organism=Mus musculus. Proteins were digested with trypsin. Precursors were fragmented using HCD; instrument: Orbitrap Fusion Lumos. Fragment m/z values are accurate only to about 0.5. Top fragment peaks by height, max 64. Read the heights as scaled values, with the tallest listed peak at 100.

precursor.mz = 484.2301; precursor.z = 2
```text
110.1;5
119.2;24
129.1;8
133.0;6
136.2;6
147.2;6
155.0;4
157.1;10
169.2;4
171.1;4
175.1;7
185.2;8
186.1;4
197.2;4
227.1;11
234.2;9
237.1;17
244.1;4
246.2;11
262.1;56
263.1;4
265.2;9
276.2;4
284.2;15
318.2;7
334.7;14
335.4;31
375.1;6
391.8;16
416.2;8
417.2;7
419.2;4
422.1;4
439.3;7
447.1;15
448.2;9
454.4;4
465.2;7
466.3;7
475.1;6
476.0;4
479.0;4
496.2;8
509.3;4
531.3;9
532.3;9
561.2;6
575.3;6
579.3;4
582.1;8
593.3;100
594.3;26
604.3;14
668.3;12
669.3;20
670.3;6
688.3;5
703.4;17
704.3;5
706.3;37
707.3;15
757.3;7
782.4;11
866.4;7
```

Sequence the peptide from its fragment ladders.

Neutral precursor mass: 966.446 Da, from m/z 484.2301 at charge 2+.

The y series is read from the C-terminus and starts from water plus a proton (19.018):
y1 147.2: +128.2 = K/Q
y2 276.2: +129.0 = E
y3 439.3: +163.1 = Y
y4 496.2: +56.9 = G
y5 593.3: +97.1 = P
y6 706.3: +113.0 = L/I
y7 866.4: +160.1 = C(+57.02)
From the last y ion to the whole peptide (MH+): 101.1 = T

We read the b series from the N-terminus, starting from a proton (1.007):
b2 262.1: +261.1 = a gap (could be C(+57.02) + T, or F + N, or M(+15.99) + N, in either order)
b3 375.1: +113.0 = L/I

The peptide comes out as TC(+57.02)IPGYEK, calculated mass 966.448 Da. Telling L from I or K from Q takes more than these masses.

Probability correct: 0.99
Ions assigned:
- 147.2: y1
- 276.2: y2
- 439.3: y3
- 496.2: y4
- 593.3: y5
- 706.3: y6
- 866.4: y7
- 262.1: b2
- 375.1: b3
- 129.1: y1-H2O
- 422.1: y3-NH3
- 575.3: y5-H2O
- 688.3: y6-H2O
- 244.1: b2-H2O
- 234.2: a2
- 136.2: imm Y
- 594.3: y5+i
- 707.3: y6+i